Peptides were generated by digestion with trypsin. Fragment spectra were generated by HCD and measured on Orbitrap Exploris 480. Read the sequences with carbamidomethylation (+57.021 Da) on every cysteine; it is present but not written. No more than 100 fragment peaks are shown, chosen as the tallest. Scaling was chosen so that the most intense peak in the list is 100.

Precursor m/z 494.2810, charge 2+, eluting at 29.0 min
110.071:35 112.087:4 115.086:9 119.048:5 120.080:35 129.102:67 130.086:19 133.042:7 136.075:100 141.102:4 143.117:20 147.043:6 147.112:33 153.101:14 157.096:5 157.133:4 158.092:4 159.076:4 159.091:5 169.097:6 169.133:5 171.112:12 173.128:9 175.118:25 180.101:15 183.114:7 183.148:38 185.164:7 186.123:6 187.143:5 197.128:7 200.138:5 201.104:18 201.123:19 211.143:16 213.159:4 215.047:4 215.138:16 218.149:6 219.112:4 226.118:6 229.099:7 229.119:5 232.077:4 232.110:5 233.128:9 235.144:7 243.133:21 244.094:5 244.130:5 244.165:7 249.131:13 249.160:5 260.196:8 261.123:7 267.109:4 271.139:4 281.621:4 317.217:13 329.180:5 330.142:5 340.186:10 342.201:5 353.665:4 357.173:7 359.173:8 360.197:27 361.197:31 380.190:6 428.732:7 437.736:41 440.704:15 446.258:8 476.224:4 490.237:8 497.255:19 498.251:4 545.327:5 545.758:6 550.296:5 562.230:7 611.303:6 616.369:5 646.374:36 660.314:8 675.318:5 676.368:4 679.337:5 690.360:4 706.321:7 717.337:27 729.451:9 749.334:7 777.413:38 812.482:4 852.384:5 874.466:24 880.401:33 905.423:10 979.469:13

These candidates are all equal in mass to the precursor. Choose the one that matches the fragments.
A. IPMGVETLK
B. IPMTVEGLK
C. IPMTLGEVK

Choice B, IPMTVEGLK.

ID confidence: 99%
Annotated peaks: {"y1-H2O": 129.102, "y1-NH3": 130.086, "y1": 147.112, "a2": 183.148, "b2": 211.143, "y2": 260.196, "y3": 317.217, "y8-H2O²⁺": 428.732, "y8²⁺": 437.736, "y4": 446.258, "y5": 545.327, "y6": 646.374, "y7": 777.413, "y8": 874.466}
Apparently also in the isolation window: YPLEVYGYHGAGR (3+), giving y1 175.118, b2 261.123, y4 360.197, y5 497.255, y6 660.314, y7 717.337, y8 880.401, y9 979.469